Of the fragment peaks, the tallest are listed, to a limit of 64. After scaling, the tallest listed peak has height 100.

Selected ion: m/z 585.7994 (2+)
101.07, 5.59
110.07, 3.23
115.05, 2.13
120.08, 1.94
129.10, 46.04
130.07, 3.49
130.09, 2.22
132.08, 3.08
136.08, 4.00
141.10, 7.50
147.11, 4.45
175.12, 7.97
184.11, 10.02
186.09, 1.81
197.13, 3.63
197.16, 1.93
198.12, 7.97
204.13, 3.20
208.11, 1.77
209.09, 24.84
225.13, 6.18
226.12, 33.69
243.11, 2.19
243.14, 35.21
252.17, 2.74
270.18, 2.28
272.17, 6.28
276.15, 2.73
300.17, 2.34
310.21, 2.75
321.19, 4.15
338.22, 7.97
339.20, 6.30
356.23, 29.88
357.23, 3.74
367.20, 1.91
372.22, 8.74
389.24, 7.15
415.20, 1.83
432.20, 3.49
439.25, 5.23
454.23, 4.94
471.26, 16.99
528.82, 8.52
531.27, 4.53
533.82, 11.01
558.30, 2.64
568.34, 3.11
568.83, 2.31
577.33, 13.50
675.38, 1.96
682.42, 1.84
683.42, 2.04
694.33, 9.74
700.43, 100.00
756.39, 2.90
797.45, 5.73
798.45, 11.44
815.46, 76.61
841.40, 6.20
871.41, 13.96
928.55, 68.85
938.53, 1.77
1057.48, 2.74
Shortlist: {"LWDIETHEK": "90%"}
PTMs: none
Chemical formula: C53H79N13O17
Calculated mass: 1169.5717 Da
Error: +10.7 ppm
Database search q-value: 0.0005
Order taken from the database: I4-H7
Peak identities: 110.07 is immonium H; 129.10 is y1-H2O; 130.09 is y1-NH3; 147.11 is y1; 272.17 is a2; 276.15 is y2; 300.17 is b2; 415.20 is b3; 756.39 is y6; 871.41 is y7; 1057.48 is y8
Further peaks fit a co-eluting peptide: NKIDPTLTLR, charge 2, m/z 585.85; its peaks: 175.12 is y1; 243.14 is b2; 356.23 is b3; 471.26 is b4; 700.43 is y6; 815.46 is y7

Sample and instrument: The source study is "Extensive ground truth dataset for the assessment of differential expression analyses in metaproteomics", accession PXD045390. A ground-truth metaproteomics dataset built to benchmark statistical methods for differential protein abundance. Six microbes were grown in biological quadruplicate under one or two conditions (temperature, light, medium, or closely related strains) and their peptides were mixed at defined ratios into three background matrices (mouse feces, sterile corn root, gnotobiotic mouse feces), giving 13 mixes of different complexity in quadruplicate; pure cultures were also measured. The proteins underwent trypsin digestion. Fragmentation was carried out by HCD, with Orbitrap Exploris 480 as the instrument.